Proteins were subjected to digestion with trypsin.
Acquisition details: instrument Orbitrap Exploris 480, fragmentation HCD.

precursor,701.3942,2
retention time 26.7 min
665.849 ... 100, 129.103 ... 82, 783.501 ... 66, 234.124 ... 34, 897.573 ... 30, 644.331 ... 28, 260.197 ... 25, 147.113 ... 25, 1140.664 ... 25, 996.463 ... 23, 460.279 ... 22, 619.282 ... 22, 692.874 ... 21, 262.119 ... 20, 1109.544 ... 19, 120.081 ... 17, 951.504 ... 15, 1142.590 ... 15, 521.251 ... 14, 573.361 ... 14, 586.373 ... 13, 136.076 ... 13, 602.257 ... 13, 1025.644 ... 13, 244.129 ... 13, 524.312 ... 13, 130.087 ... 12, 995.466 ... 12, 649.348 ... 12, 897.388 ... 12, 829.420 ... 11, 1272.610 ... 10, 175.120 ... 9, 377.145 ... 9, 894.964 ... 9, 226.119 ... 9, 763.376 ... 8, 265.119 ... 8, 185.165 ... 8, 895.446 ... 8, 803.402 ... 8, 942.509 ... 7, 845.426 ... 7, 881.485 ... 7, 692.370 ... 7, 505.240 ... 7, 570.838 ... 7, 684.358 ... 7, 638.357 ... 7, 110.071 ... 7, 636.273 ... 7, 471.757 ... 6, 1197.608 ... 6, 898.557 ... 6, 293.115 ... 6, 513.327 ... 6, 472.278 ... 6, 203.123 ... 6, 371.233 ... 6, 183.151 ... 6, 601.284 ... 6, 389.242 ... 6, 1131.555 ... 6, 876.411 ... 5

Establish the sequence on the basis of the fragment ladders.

The neutral mass of the precursor (m/z 701.3942, 2+) is 1400.774 Da.

y ladder (C-terminus first), start = water + proton (19.018):
y1 147.113: +128.095 = K
y2 260.197: +113.084 = L/I
y3 389.242: +129.045 = E
y4 460.279: +71.037 = A
y5 573.361: +113.082 = L/I
y7 783.501: +210.140 = a gap, perhaps L/I + P
y9 1025.644: +242.143 = a gap, perhaps E + L/I, or K + N
y10 1140.664: +115.020 = D
How far from the last y ion to MH+? 261.12 = a gap, perhaps F + N

Start at 1.007 (a proton) and follow the b series from the N-terminus:
b2 262.119: +261.112 = a gap, perhaps F + N
b3 377.145: +115.026 = D
b4 505.240: +128.095 = K
b5 619.282: +114.042 = N
b7 829.420: +210.138 = a gap, perhaps L/I + P
b8 942.509: +113.089 = L/I
b10 1142.590: +200.081 = a gap, perhaps A + E, or C + P
Interval from the last b ion to the full peptide (MH+ less H2O): 241.18 = a gap, perhaps K + L/I

From these steps alone: [261.112]DKN[210.138]LAELK. Each L may be isoleucine.

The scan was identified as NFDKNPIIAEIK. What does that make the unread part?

NF weighs 261.111, for the gap of 261.112.
PI weighs 210.137, for the gap of 210.138.
Total: 1400.766 Da calculated, 1400.774 Da from the precursor.

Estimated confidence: 99%
Matched peaks: 147.113 (y(1)), 260.197 (y(2)), 389.242 (y(3)), 460.279 (y(4)), 573.361 (y(5)), 783.501 (y(7)), 1025.644 (y(9)), 513.327 (y(9)++), 1140.664 (y(10)), 570.838 (y(10)++), 262.119 (b(2)), 377.145 (b(3)), 505.240 (b(4)), 619.282 (b(5)), 829.420 (b(7)), 942.509 (b(8)), 471.757 (b(8)++), 1142.590 (b(10)), 129.103 (y(1)-H2O), 130.087 (y(1)-NH3), 371.233 (y(3)-H2O), 601.284 (b(5)-H2O), 602.257 (b(5)-NH3), 234.124 (a(2)), 692.874 (precursor-NH3++), 244.129 (int. DK), 524.312 (int. PIIAE), 120.081 (imm(F))